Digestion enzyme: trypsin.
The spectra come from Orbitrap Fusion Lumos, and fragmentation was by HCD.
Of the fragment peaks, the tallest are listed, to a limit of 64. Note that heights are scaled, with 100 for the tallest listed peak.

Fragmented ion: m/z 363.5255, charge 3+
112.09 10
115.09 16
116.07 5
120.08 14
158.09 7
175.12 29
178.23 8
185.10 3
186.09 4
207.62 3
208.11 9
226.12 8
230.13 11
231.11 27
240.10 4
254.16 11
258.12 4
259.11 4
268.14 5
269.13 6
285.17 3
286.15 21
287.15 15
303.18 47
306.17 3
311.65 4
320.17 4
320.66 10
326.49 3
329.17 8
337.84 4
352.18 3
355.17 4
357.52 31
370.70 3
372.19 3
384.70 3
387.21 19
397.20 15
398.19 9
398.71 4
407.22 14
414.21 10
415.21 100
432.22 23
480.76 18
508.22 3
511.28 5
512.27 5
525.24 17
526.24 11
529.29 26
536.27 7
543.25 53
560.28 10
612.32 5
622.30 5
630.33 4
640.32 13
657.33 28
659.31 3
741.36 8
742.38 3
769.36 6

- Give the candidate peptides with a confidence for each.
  {"QFRPQEQR": 0.99}

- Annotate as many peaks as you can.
  112.09,Imm-R-NH3
120.08,Imm-F
158.09,y1-NH3+
175.12,y1+
207.62,b3-H2O++
208.11,b3-NH3++
226.12,internal-PQ
254.16,internal-RP
258.12,b2-H2O+
259.11,b2-NH3+
286.15,y2-NH3+
303.18,y2+
320.17,b5-H2O++
329.17,y5++
357.52,p-H2O+++
398.71,y6-NH3++
407.22,y6++
414.21,y3-H2O+
415.21,b3-NH3+
432.22,y3+
480.76,y7++
511.28,b4-H2O+
512.27,b4-NH3+
529.29,b4+
543.25,y4-NH3+
560.28,y4+
640.32,b5-NH3+
657.33,y5+
769.36,b6-NH3+

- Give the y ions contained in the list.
  y1, y2, y3, y4, y5, y6 and y7.

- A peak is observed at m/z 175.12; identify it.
  m/z 175.12 corresponds to y1+, i.e. the last residue (R), charge 1+.

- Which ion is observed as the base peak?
  The peak at m/z 415.21 is the ion b3-NH3+, which here means the first 3 residues (QFR), charge 1+ after loss of ammonia.